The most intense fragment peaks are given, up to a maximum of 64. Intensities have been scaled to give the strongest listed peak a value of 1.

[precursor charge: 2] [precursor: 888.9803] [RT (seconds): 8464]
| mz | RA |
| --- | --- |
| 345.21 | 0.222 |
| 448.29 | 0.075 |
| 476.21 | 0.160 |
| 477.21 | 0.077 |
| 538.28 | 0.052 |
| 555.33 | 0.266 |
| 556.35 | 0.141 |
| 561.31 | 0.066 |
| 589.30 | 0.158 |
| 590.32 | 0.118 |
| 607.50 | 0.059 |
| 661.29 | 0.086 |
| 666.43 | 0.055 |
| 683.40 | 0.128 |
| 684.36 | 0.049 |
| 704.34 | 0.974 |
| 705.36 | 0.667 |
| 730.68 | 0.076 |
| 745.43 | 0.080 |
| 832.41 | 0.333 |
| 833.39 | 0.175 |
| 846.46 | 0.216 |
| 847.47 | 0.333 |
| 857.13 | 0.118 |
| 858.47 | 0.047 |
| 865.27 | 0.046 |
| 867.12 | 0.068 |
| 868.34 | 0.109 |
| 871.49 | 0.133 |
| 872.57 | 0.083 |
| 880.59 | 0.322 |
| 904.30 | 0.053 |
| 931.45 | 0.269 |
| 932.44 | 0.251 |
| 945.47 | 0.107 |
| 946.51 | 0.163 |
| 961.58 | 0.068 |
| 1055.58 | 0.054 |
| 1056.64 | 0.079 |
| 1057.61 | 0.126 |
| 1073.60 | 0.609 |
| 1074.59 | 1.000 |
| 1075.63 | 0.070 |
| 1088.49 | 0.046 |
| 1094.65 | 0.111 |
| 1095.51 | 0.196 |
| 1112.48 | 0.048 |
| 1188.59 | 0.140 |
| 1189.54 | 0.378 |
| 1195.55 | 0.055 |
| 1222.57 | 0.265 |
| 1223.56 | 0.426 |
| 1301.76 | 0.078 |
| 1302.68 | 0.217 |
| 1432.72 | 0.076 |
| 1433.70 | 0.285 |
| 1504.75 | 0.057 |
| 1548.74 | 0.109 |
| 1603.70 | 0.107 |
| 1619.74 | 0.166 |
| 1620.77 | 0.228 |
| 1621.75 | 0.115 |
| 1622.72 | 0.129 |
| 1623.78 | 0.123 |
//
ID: (tmt)-DMLDQVYQPLAVR
Posterior probability: 0.99
Not ruled out: none
PTMs: a TMT 6/10/11-plex tag on the N-terminus
Elemental formula: C76[13C]4H130N19[15N]O23S
Theoretical neutral mass: 1775.9443 Da
Mass error: +1.0 ppm
Explained intensity: 41%
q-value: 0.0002
Source protein: Transport and Golgi organization protein 6 homolog (TANGO6, Q9C0B7)
Position in protein: 261-273
Precursor neutral mass: 1775.946 Da
Ion assignments:
ion	m/z
b4	704.34
y9	1073.60
b5	832.41
b6	931.45
y5	555.33
b8	1222.57
y3 or b1	345.21
b9-NH3	1302.68
y7	846.46
b5 13C	833.39
b2	476.21
b3	589.30
y10	1188.59
y6	683.40
b7	1094.65
y8	945.47
y9-NH3	1056.64
a2	448.29
a3	561.31
y6-NH3	666.43
y9-H2O	1055.58
y5-NH3	538.28
y6 13C	684.36

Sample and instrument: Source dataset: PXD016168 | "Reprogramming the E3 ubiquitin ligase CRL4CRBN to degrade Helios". The sample was taken from Homo sapiens. Experimental condition: run type: fraction series; strain: Jurkat; material: cells; health: T-cell acute lymphoblastic leukemia cell line; time: 4 hours; tmt channels: vehicle (DMSO) x3, ALV1 1 µM, ALV2 1 µM; fraction: 1. Proteins were subjected to digestion with trypsin. Mass spectrometer: Orbitrap Fusion Lumos. Fragmentation method: CID. Fragment masses are of low resolution, good to about 0.5 m/z.